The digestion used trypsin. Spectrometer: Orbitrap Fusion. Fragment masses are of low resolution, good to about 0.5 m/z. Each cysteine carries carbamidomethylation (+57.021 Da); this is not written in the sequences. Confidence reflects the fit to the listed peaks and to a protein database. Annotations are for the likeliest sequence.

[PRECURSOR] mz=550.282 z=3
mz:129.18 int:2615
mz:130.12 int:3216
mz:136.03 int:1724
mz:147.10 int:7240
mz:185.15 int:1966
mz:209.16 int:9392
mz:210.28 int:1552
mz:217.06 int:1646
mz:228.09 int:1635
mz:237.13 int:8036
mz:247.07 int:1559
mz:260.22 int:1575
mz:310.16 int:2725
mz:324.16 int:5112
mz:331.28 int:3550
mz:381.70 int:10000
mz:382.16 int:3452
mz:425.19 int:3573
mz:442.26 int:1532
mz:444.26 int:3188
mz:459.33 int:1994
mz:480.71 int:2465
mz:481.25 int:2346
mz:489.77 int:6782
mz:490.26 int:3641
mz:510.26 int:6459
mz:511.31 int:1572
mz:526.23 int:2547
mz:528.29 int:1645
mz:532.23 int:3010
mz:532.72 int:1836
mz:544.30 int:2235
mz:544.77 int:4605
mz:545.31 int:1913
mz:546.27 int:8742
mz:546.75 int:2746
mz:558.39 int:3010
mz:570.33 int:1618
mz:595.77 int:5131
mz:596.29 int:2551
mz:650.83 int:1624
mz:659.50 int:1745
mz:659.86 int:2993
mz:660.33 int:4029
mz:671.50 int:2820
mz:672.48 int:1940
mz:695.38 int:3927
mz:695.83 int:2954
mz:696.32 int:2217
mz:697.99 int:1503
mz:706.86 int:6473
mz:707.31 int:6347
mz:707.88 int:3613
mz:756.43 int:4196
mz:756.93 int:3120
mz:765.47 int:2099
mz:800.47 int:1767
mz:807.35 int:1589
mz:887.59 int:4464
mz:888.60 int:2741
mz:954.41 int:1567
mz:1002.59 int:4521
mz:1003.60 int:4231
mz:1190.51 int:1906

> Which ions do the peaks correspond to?
129.18 -> y1-H2O+, 147.10 -> y1+, 209.16 -> a2+, 237.13 -> b2+, 260.22 -> y2+, 324.16 -> b3+, 331.28 -> y3+, 381.70 -> b7++, 425.19 -> b8++, 442.26 -> y4-NH3+, 444.26 -> y8++, 459.33 -> y4+, 480.71 -> b9-H2O++, 489.77 -> b9++, 510.26 -> b5+, 511.31 -> b5+ isotope, 544.30 -> precursor-H2O+++, 546.27 -> b10++, 558.39 -> y5+, 570.33 -> y10++, 595.77 -> b11++, 650.83 -> b12-H2O++, 659.86 -> b12++, 671.50 -> y6+, 695.38 -> b13++, 697.99 -> y13-H2O++, 706.86 -> y13++, 756.43 -> y14++, 800.47 -> y7+, 887.59 -> y8+, 888.60 -> y8+ isotope, 1002.59 -> y9+, 1190.51 -> b11+

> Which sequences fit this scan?
HVSGEHDSEIVQAIK, probability 99%

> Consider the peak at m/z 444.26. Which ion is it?
At m/z 444.26: y8++, corresponding to the last 8 residues (SEIVQAIK), charge 2+.